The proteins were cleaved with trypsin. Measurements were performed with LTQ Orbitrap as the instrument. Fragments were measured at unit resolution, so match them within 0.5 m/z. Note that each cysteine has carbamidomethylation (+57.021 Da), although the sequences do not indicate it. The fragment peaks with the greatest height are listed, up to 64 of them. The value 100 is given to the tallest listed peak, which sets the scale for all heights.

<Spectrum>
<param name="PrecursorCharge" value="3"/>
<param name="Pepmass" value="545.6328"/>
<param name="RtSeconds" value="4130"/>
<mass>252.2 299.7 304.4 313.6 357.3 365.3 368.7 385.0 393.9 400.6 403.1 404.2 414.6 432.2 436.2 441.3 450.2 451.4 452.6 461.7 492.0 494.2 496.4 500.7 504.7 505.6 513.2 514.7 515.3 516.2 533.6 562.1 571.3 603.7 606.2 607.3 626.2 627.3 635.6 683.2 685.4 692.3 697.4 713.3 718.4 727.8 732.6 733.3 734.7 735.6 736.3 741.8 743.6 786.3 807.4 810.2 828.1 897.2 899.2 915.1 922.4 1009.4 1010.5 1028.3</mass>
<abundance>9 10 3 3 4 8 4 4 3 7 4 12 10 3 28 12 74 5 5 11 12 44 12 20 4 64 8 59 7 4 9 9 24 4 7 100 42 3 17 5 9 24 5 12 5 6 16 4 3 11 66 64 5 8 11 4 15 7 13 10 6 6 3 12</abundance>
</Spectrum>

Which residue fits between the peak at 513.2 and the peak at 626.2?
Here the gap is 113.0, a match for leucine or isoleucine (L/I) with its residue mass of 113.1.

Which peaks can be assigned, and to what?
252.2  y2 +VK[Label:13C(6)]
494.2  y4 +EI
607.3  y5 +I
736.3  y6 +E
368.7  y6++
807.4  y7 +A
404.2  y7++
922.4  y8 +D
461.7  y8++
1009.4  y9 +S
513.2  b4
626.2  b5 +I
313.6  b5++
713.3  b6 +S
357.3  b6++
828.1  b7 +D
414.6  b7++
899.2  b8 +A
450.2  b8++
1028.3  b9 +E
514.7  b9++
571.3  b10++ +I
635.6  b11++ +E
692.3  b12++ +I
741.8  b13++ +V
718.4  y6-H2O
441.3  b8-H2O++
683.2  b12-H2O++
505.6  y9++ or b9-H2O++
562.1  y10++ or b10-H2O++
627.3  b5 isotope
1010.5  y9 isotope

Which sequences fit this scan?
FHDIISDAEIEIVK[Label:13C(6)]
Confidence: 99%

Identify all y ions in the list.
y2, y4, y5, y6, y7, y8 and y9.